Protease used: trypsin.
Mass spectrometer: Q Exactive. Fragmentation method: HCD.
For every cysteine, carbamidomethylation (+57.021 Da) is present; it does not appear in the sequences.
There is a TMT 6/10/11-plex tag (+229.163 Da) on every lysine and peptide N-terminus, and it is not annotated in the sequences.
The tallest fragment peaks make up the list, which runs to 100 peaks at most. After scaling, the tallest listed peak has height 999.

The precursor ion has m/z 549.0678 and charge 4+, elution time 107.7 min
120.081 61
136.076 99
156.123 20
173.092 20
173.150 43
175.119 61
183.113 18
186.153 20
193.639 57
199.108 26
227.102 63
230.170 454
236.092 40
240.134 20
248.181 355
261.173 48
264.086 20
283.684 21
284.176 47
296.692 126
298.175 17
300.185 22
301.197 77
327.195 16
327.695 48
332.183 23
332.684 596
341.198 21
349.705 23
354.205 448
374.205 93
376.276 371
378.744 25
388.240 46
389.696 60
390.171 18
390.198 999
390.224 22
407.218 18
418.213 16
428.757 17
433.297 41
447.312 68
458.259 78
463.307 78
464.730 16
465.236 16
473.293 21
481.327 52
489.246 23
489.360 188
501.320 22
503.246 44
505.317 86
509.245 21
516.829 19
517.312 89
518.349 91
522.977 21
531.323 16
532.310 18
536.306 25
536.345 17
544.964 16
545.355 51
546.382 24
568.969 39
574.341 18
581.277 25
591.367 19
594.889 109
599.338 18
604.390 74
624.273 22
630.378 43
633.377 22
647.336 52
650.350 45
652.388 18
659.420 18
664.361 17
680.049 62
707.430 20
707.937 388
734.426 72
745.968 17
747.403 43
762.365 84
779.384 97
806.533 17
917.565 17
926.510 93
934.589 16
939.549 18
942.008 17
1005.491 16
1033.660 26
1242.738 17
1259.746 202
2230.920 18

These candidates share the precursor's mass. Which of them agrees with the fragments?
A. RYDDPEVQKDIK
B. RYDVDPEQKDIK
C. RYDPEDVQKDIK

Choice A, RYDDPEVQKDIK.

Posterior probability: 0.99
Fragment matches: [(136.08, "Y immonium"), (193.64, "b1++"), (199.11, "internal-PE-CO"), (227.10, "internal-PE"), (230.17, "intact tag"), (332.68, "b3++"), (376.28, "y1"), (390.20, "b4++"), (473.29, "internal-KD"), (481.33, "y4++"), (489.36, "y2"), (503.25, "b6++"), (531.32, "b2-H2O"), (532.31, "b2-NH3"), (536.35, "y5-H2O++"), (545.36, "y5++"), (568.97, "b10+++"), (594.89, "y6++"), (604.39, "y3"), (647.34, "b3-NH3"), (664.36, "b3"), (707.94, "y8++"), (762.37, "b4-NH3"), (779.38, "b4"), (926.51, "internal-PEVQKD"), (1005.49, "b6")]